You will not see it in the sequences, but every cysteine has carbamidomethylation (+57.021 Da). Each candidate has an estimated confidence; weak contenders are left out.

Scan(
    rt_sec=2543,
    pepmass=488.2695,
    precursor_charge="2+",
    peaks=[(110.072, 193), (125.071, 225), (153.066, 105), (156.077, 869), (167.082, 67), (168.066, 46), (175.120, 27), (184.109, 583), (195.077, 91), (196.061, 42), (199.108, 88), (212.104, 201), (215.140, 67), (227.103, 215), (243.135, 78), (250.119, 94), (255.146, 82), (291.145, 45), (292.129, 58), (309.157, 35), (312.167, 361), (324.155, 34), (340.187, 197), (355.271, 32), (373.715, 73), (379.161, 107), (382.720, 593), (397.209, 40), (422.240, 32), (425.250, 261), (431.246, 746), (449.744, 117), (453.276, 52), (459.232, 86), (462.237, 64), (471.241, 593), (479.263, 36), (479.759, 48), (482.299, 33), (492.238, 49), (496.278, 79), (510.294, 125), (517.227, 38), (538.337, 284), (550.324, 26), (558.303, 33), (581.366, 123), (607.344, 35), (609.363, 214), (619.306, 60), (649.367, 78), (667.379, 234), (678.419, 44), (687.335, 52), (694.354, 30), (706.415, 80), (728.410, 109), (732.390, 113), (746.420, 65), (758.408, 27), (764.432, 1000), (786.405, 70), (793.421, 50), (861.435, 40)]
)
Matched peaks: 156.08 [y1 +H] | 255.15 [y2 +V] | 312.17 [y3 +G] | 425.25 [y4 +I] | 538.34 [y5 +L] | 667.38 [y6 +E] | 764.43 [y7 +P] | 382.72 [y7^2+] | 431.25 [y8^2+ +P] | 212.10 [b2 +NP] | 309.16 [b3 +P] | 649.37 [y6-18] | 746.42 [y7-18] | 373.72 [y7-18^2+] | 422.24 [y8-18^2+] | 195.08 [b2-17] | 291.15 [b3-18] | 292.13 [b3-17] | 184.11 [a2] | 479.26 [precursor-18^2+] | 479.76 [precursor-17^2+] | 199.11 [int. PE-28] | 215.14 [int. EL-28] | 227.10 [int. PE] | 243.14 [int. EL] | 324.16 [int. PPE] | 340.19 [int. PEL] | 510.29 [int. PELIG] | 550.32 [int. PPELI] | 607.34 [int. PPELIG] | 609.36 [int. PELIGV] | 110.07 [Imm-H]
Shortlist:
- NPPELIGVH (firm)
PTMs: none | Calculated monoisotopic mass: 974.5185 Da | Matched intensity: 72% | Source protein: mRNA-capping enzyme (RNGTT, O60942) | Protein positions: 117-125 | Taxon: Homo sapiens | Measured neutral mass: 974.524 Da | Stretches of unproven order: none

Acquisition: The sample material stems from Homo sapiens. The technique used to fragment the peptides was HCD.